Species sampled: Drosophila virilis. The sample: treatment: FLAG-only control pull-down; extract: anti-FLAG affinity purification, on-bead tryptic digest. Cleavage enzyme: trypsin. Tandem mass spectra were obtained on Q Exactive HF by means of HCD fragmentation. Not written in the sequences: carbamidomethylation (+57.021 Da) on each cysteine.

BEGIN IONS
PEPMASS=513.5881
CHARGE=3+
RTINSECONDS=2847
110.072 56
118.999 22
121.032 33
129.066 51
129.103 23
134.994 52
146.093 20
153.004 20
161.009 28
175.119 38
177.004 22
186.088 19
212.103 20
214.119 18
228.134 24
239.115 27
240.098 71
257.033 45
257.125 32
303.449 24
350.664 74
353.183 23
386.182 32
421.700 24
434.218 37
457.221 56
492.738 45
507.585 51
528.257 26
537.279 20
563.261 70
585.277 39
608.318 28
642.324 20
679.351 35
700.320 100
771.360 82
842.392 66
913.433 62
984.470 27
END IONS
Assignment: QQLNAAAAAHEMQR
Probability: 0.99
Elemental formula: C62H103N23O21S
Cleavages seen: 11 of 13
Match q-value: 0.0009
Protein: SANT domain-containing protein (Dvir\GJ16605, A0A0Q9W733)
Species: Drosophila virilis
Neutral mass: 1537.742 Da
Assigned peaks: y1 = 175.119 | y3 = 434.218 | y4 = 563.261 | y5 = 700.320 | y5++ = 350.664 | y6 = 771.360 | y6++ = 386.182 | y7 = 842.392 | y7++ = 421.700 | y8 = 913.433 | y8++ = 457.221 | y9 = 984.470 | y9++ = 492.738 | y10++ = 528.257 | y11++ = 585.277 | b2 = 257.125 | b2-H2O = 239.115 | b2-NH3 = 240.098 | b3-NH3 = 353.183 | b5-H2O = 537.279 | b6-H2O = 608.318 | b7-H2O = 679.351 | parent-H2O+++ = 507.585 | int NA = 186.088 | int AAA = 214.119 | int LN = 228.134 | imm(H) = 110.072